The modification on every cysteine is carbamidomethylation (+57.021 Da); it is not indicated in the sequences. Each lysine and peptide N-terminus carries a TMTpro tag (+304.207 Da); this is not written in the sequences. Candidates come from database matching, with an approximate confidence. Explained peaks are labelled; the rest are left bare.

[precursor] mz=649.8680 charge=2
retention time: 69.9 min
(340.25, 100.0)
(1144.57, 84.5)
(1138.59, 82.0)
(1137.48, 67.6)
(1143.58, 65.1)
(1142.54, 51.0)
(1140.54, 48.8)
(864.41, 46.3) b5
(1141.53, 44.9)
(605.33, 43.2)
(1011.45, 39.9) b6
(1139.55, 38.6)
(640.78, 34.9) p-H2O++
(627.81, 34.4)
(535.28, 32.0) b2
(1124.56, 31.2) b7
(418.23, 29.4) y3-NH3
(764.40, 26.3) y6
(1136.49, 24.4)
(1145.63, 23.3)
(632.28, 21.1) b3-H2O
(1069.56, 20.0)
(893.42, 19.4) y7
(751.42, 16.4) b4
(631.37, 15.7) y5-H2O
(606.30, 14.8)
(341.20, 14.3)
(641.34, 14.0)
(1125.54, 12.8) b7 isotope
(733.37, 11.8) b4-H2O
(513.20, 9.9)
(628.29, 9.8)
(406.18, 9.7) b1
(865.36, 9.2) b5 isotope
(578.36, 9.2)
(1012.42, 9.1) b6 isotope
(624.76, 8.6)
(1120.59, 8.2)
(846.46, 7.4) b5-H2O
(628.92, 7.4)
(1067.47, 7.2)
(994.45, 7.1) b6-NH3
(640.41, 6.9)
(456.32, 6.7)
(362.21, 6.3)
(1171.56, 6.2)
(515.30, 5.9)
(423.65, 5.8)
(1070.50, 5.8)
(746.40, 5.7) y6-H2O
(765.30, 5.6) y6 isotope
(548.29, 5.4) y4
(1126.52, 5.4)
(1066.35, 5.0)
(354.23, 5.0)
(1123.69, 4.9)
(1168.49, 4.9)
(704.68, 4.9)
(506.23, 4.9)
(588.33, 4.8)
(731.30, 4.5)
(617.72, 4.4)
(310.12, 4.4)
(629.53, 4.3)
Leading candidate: TEDTIFLR, secure, 99%
Mods: only the fixed ones; Elemental formula: C52[13C]7H96N12[15N]2O18; Precursor error: +0.9 ppm; Matched intensity: 30%; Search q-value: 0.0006; Observed mass: 1297.721 Da; Order not fixed by the main ion series: D3-T4

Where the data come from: Sampled organism(s): Macaca mulatta. Experimental condition: run type: fraction series; material: seminal fluid; mixed conditions: pre-THC, moderate THC, heavy THC and post-discontinuation samples plus pooled reference. Digestion enzyme: trypsin. Spectra were acquired on Orbitrap Fusion. The fragment scans are low resolution (about ±0.5 m/z).